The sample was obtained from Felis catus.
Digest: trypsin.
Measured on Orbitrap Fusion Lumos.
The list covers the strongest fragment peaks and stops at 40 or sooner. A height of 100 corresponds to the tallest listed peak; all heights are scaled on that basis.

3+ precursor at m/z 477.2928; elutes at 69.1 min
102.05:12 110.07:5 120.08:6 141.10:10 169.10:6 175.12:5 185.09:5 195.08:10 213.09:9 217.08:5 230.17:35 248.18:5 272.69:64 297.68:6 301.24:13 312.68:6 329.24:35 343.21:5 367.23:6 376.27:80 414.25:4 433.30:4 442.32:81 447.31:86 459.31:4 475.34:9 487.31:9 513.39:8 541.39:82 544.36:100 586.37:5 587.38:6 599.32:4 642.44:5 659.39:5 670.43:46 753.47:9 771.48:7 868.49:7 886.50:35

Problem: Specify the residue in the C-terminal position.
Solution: Lysine [K].

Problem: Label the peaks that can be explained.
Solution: 102.05 E immonium; 141.10 PA-CO internal; 169.10 PA internal; 185.09 DP-CO internal; 213.09 DP internal; 217.08 TD internal; 230.17 tag ion; 272.69 y3²⁺; 301.24 a1; 329.24 b1; 376.27 y1; 442.32 b2; 447.31 y2; 513.39 a3; 541.39 b3; 544.36 y3; 642.44 a4; 659.39 y4; 670.43 b4; 753.47 b5-H2O; 771.48 b5; 868.49 b6-H2O; 886.50 b6

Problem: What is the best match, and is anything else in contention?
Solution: (+229.16)-VLVETDPAK(+229.16)
Chance of being right: 99%

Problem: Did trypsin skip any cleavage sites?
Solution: No missed sites.

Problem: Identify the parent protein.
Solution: Enoyl-CoA delta isomerase 1 (ECI1, A0ABI7WFY7), residues 177 to 185.